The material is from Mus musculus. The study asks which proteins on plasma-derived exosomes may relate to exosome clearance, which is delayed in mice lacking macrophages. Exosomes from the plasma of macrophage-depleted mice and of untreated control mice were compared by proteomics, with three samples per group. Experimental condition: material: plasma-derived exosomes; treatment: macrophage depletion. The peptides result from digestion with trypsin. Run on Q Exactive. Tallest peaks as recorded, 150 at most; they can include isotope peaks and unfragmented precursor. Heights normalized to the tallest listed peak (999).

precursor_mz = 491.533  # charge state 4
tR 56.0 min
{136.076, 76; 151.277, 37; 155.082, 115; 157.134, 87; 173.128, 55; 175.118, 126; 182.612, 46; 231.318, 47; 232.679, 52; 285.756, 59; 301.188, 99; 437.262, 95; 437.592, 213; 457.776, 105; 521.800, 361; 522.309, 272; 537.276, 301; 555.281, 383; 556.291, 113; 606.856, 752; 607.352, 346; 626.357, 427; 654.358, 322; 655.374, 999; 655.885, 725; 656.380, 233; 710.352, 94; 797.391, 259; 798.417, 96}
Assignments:
- 175.118: y1 +R
- 457.776: y7^2+
- 521.800: y9^2+ +GA
- 606.856: y11^2+ +GL
- 655.374: y12^2+ +P
- 437.262: y12^3+
- 555.281: b5
- 654.358: b6 +V
- 537.276: b5-18
- 626.357: a6
- 155.082: int(PG)
Best match: RPEATVPGLGAVLEELRR
Certainty: high, 90%
PTMs: none; Formula: C85H147N27O26; Intensity explained: 58%; Bonds covered: 6 of 17; Taxon: Mus musculus